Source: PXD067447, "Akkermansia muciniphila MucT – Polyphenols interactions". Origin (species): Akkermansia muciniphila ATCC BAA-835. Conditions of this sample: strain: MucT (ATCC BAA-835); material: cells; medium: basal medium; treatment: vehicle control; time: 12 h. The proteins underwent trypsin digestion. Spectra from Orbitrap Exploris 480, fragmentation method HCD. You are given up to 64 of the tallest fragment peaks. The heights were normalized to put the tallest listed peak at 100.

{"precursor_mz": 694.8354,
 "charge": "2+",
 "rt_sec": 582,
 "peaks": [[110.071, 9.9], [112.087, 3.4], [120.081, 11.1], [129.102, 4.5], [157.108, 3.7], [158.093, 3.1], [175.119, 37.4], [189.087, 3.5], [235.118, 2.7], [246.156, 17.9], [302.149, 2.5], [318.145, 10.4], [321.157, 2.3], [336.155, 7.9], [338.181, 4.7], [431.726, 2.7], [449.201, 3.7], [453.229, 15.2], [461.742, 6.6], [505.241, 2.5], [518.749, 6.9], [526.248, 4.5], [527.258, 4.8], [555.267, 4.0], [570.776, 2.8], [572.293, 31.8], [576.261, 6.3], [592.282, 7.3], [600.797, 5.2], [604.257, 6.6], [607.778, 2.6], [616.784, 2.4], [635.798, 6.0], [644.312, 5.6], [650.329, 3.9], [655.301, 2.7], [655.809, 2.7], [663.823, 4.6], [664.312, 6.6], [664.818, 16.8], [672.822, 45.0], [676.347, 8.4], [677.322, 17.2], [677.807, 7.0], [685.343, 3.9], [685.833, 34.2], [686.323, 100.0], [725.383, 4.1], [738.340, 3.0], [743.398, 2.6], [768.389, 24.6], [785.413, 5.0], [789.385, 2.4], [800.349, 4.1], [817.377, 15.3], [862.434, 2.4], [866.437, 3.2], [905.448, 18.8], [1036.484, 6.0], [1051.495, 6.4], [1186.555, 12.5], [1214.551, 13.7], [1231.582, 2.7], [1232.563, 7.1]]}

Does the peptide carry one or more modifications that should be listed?
Modifications to report: none.

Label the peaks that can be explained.
110.071 [H immonium]; 112.087 [R-NH3 immonium]; 120.081 [F immonium]; 157.108 [y1-H2O]; 158.093 [y1-NH3]; 175.119 [y1]; 189.087 [b2]; 235.118 [internal PH]; 318.145 [b3-H2O]; 321.157 [y2-NH3]; 336.155 [b3]; 338.181 [y2]; 449.201 [b8-NH3^2]; 453.229 [y7-NH3^2]; 461.742 [y7^2]; 518.749 [y8-NH3^2]; 526.248 [b9^2]; 527.258 [y8^2]; 555.267 [y4-NH3]; 572.293 [y4]; 576.261 [a5]; 592.282 [y9-NH3^2]; 600.797 [y9^2]; 604.257 [b5]; 607.778 [b10^2]; 635.798 [y10-NH3^2]; 644.312 [y10^2]; 685.833 [prec-H2O^2]; 686.323 [prec-NH3^2]; 768.389 [y6-NH3]; 785.413 [y6]; 789.385 [a7]; 800.349 [b7-NH3]; 817.377 [b7]; 905.448 [y7-NH3]; 1036.484 [y8-NH3]; 1051.495 [b9]; 1186.555 [a10]; 1214.551 [b10]

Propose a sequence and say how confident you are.
  TSFMHGRPHYR | very high